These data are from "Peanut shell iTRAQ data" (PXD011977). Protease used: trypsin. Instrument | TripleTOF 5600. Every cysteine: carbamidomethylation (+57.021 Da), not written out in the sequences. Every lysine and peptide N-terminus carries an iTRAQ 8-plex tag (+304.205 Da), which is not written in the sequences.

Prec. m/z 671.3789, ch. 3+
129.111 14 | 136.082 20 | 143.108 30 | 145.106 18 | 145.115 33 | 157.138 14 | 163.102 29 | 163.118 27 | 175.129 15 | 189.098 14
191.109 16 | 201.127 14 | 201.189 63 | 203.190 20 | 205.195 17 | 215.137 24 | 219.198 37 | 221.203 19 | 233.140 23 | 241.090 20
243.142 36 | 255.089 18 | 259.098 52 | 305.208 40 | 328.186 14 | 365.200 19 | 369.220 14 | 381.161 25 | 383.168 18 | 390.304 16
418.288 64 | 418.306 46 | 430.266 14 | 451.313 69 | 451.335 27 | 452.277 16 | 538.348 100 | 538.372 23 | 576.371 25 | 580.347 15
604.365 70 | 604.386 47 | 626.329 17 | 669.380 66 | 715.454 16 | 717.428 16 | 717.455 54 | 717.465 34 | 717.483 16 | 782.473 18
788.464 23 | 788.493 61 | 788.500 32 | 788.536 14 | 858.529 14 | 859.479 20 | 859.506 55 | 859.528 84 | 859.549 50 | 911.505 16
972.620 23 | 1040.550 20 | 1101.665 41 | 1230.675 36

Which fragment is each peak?
390.30 (a_1), 451.31 (y_1), 538.35 (y_2), 576.37 (a_2), 604.39 (b_2), 669.38 (y_3), 717.47 (b_3), 782.47 (y_4), 788.50 (b_4), 859.53 (b_5), 911.51 (y_5), 972.62 (b_6), 1040.55 (y_6), 1101.67 (b_7)

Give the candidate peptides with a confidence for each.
{"IWLAAIEELMSK": "99%"}